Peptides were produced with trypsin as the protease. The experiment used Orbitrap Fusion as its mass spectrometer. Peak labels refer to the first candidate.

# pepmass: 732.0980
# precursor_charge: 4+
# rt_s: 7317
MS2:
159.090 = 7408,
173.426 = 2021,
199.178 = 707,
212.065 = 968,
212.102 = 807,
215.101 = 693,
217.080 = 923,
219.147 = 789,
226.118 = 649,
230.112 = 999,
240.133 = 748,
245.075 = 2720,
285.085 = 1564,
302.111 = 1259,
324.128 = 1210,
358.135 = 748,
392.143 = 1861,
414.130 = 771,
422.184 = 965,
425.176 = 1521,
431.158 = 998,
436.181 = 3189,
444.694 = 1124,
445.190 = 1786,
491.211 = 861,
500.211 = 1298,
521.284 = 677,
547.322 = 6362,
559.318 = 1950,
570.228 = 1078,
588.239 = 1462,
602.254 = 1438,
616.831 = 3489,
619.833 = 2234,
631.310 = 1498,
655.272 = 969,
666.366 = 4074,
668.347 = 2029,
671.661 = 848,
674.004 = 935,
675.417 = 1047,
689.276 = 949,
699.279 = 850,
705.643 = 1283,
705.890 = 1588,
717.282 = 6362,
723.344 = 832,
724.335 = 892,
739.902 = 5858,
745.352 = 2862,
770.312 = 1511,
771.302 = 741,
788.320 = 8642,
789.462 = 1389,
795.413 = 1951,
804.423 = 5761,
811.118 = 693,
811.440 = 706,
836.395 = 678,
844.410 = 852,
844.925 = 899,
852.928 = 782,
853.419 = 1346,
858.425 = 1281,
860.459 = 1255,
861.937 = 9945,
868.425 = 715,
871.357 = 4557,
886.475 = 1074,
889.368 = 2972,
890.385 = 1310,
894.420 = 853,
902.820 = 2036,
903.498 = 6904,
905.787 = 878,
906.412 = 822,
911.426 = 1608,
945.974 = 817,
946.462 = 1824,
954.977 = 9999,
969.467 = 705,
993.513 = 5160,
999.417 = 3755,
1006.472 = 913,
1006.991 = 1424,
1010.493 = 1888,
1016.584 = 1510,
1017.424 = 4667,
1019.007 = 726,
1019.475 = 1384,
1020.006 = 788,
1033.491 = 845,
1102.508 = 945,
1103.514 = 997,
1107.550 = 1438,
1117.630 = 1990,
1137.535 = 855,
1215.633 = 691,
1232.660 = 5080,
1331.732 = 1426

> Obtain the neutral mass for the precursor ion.
Neutral mass: 2924.363 Da; formula: (m/z − 1.00728) × 4.

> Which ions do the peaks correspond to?
y5 547.32; y6 +K 675.42; y7 +N 789.46; y8 +N 903.50; y9 +I 1016.58; y10 +T 1117.63; y10++ 559.32; y11 +D 1232.66; y11++ 616.83; y12 +V 1331.73; y12++ 666.37; y13++ +F 739.90; y14++ +E 804.42; y15++ +D 861.94; y16++ +W 954.98; y17++ +Q 1019.01; b3 +DAH 324.13; b4 +T 425.18; b5 +Y 588.24; b6 +E 717.28; b7 +A 788.32; b8 +T 889.37; b8++ 445.19; b9 +Q 1017.42; b10++ +W 602.25; y8-NH3 886.48; y11-NH3 1215.63; y14-H2O++ 795.41; y15-H2O++ 852.93; y15-NH3++ 853.42; y16-H2O++ 945.97; y16-NH3++ 946.46; y17-NH3++ 1010.49; b5-H2O 570.23; b6-H2O 699.28; b7-H2O 770.31; b8-H2O 871.36; b8-H2O++ 436.18; b9-H2O 999.42; b9-H2O++ 500.21; TQ-H2O internal 212.10; VD internal 215.10; DT internal 217.08; TQ internal 230.11; DE internal 245.08; WD internal 302.11; DEF internal 392.14; WDE internal 431.16; DEFV internal 491.21; imm. W 159.09

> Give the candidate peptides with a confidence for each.
1. DAHTYEATQWDEFVDTINNKPGFVK - 0.99

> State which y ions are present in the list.
y5, y6, y7, y8, y9, y10, y11, y12, y13, y14, y15, y16 and y17.